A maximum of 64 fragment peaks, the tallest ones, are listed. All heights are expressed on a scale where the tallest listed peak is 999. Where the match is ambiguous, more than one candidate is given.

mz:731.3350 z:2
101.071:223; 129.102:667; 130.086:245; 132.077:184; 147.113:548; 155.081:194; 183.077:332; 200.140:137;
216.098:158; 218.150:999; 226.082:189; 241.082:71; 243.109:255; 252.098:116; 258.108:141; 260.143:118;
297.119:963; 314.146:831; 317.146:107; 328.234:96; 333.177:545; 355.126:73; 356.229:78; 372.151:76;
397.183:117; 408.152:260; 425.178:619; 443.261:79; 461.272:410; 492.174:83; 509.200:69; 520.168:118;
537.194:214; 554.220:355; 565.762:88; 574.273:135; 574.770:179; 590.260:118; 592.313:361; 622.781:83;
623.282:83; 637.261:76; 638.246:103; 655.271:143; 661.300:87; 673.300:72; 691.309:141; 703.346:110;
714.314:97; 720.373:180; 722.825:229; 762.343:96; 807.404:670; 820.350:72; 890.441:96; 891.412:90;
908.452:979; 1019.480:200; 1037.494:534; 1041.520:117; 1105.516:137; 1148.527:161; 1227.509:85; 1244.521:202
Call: [Gln->pyro-Glu]-QANQETSQMKDAK - 0.99
Precursor mass error: -0.8 ppm; Backbone bonds with an ion: 11 of 12; Order not fixed by the main ion series: Q1-A2
Fragment matches:
218.15	y2
908.45	y8
297.12	b3
314.15	int ANQ
807.40	y7
129.10	y1-H2O
425.18	b4
147.11	y1
333.18	y3
1037.49	y9
461.27	y4
592.31	y5
554.22	b5
183.08	b2
408.15	b4-NH3
243.11	int NQ
130.09	y1-NH3
722.83	prec-NH3(2+)
101.07	imm(Q)
537.19	b5-NH3
1244.52	b11
1019.48	y9-H2O
155.08	a2
720.37	y6
574.77	y10-NH3(2+)
1148.53	y10-NH3
216.10	int SQ
655.27	b6
258.11	int QE
200.14	y2-H2O
574.27	y10-H2O(2+)
260.14	int MK
397.18	a4
703.35	y6-NH3
317.15	int TSQ
638.25	b6-NH3
890.44	y8-H2O
443.26	y4-H2O
372.15	int NQE
637.26	b6-H2O

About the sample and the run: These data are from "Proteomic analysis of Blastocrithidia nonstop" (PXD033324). Sample details: organism: Blastocrithidia nonstop; strain: p57; material: cells; extract: tryptic peptides (FASP). Protease used: trypsin. Spectra were acquired by HCD fragmentation; the instrument was LTQ Orbitrap Elite.